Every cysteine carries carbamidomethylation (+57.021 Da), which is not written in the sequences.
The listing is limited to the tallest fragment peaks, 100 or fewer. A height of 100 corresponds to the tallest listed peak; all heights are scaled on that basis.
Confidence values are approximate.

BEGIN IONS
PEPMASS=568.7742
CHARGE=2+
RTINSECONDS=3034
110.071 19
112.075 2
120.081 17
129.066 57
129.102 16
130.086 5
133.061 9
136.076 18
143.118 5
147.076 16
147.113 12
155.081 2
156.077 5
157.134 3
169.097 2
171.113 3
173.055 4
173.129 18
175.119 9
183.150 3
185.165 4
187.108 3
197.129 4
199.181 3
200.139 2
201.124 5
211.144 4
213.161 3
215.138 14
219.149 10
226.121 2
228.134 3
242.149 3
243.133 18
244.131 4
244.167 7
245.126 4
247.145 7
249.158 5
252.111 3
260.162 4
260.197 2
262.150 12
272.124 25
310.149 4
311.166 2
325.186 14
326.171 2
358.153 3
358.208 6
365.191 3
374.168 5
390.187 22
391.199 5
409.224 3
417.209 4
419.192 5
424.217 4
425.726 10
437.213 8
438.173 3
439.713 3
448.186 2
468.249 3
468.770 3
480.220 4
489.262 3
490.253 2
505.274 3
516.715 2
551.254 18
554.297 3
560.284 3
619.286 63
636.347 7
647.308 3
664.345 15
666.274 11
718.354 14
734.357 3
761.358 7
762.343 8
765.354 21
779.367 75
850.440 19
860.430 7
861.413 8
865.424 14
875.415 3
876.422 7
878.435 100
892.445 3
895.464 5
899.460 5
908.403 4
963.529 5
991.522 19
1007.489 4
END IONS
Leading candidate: GDVFVPMESR, 0.99
Elemental formula: C49H77N13O16S | Precursor mass error: +0.6 ppm | Species: Homo sapiens | Precursor neutral mass: 1135.534 Da | Order not shown by the fragments: G1-D2, P6-M7
Annotated peaks: 120.081 -> imm. F, 173.055 -> b2, 175.119 -> y1, 244.131 -> a3, 245.126 -> y2-NH3, 262.150 -> y2, 272.124 -> b3, 310.149 -> y5^2+, 374.168 -> y3-NH3, 391.199 -> y3, 419.192 -> b4, 424.217 -> y7-H2O^2+, 619.286 -> y5, 718.354 -> y6, 865.424 -> y7

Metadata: The sample analysed here came from Homo sapiens. Recorded for this sample: material: laser-microdissected kidney biopsy tissue (FFPE); clinical group: idiopathic nephrotic syndrome. Proteolytic enzyme: trypsin. Recorded with HCD fragmentation (instrument: Orbitrap Exploris 480).